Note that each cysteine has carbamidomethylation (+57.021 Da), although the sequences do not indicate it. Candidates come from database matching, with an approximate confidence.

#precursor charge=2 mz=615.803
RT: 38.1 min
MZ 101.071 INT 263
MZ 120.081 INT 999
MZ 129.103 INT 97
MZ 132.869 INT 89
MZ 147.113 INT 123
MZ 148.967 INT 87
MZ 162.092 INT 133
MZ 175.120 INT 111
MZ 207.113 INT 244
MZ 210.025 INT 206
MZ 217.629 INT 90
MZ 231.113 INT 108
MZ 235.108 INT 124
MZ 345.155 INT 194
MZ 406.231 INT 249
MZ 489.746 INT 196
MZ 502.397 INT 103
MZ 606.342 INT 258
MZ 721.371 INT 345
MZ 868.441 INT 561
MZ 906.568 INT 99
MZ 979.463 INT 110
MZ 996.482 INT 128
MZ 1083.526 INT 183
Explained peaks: 147.113 y1 +K; 406.231 y4 +STA; 606.342 y6 +TV; 721.371 y7 +D; 868.441 y8 +F; 996.482 y9 +Q; 1083.526 y10 +S; 235.108 b2 +FS; 129.103 y1-H2O; 979.463 y9-NH3; 489.746 y9-H2O 2+; 345.155 b3-H2O; 207.113 a2; 101.071 Imm-Q; 120.081 Imm-F
Best candidate: FSQFDTVSTAK (confidence 99%)
Mods: none; Theoretical neutral mass: 1229.5928 Da; Bond coverage: 7 of 10; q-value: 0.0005; Residues whose order the peaks leave open: T6-V7, S8-A10

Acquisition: Peptides were produced with trypsin as the protease. Spectra from Q Exactive, fragmentation method HCD.